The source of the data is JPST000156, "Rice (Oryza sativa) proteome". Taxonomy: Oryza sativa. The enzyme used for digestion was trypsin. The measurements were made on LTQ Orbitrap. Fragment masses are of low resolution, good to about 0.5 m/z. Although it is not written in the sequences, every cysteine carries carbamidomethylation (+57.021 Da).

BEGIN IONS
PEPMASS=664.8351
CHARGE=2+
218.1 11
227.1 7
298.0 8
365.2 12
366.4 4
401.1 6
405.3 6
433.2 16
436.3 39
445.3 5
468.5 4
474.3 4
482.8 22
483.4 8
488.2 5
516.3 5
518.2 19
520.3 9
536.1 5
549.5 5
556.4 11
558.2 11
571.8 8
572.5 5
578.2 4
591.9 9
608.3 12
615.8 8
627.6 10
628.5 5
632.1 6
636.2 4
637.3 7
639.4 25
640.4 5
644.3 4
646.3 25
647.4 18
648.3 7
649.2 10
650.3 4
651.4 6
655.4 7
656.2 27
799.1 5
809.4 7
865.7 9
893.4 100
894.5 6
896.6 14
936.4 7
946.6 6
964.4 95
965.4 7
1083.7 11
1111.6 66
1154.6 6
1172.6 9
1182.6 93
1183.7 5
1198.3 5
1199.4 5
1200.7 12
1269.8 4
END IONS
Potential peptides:
#1 RFESFPEAFAK	firm, 99%
Monoisotopic mass: 1327.6561 Da
Error: -0.3 ppm
Intensity explained: 61%
Cleavages seen: 7 of 10
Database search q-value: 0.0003
Measured neutral mass: 1327.656 Da
Marked peaks: 218.1 (y2) | 365.2 (y3) | 366.4 (y3 isotope) | 433.2 (b3) | 436.3 (y4) | 482.8 (b8 2+) | 520.3 (b4) | 556.4 (b9 2+) | 591.9 (b10 2+) | 644.3 (y6-H2O) | 809.4 (y7) | 893.4 (b7) | 894.5 (b7 isotope) | 896.6 (y8) | 936.4 (a8) | 946.6 (b8-H2O) | 964.4 (b8) | 965.4 (b8 isotope) | 1111.6 (b9) | 1172.6 (y10) | 1182.6 (b10) | 1183.7 (b10 isotope)